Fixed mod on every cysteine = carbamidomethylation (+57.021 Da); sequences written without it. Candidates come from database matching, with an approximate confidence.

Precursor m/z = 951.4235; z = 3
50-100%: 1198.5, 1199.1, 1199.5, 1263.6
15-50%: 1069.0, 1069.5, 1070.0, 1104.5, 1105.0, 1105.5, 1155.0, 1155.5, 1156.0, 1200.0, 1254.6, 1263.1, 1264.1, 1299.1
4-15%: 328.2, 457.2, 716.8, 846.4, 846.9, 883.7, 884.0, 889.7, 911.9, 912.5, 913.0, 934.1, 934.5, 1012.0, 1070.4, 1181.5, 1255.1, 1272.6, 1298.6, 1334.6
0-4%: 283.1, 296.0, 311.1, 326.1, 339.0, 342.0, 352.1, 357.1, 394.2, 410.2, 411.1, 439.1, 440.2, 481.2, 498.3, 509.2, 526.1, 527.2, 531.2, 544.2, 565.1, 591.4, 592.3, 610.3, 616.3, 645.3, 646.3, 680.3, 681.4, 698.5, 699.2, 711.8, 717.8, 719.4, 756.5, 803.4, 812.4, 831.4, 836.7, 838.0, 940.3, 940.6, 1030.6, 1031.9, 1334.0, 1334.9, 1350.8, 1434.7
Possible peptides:
1. ANAAQ[Deamidated]STADQAMSTANSANQKAEEANEK: 90%
Modifications: deamidation on Q5 | Formula: C111H182N36O50S | Theoretical neutral mass: 2851.2526 Da | Precursor error: -1.4 ppm | Intensity explained: 33% | Protein's organism: Acidithiobacillus caldus | Neutral mass: 2851.249 Da | Order not shown by the fragments: A1-N2, D9-A11, S13-A15, N16-S17, A18-K28
Identified fragments:
328.2 → b4
457.2 → b5
527.2 → b6-NH3
616.3 → y11^2
699.2 → b8-NH3
716.8 → y13^2
846.4 → y16^2
889.7 → y26^3
911.9 → y17^2
1030.6 → b11
1069.5 → y20^2
1105.0 → y21^2
1155.5 → y22^2
1198.5 → y23^2
1263.1 → y24^2
1298.6 → y25^2
1334.6 → y26^2

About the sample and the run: The sample is from Acidithiobacillus caldus. The protein sample was treated with trypsin for digestion. The data come from LTQ Orbitrap Elite. Fragments were measured at unit resolution, so match them within 0.5 m/z.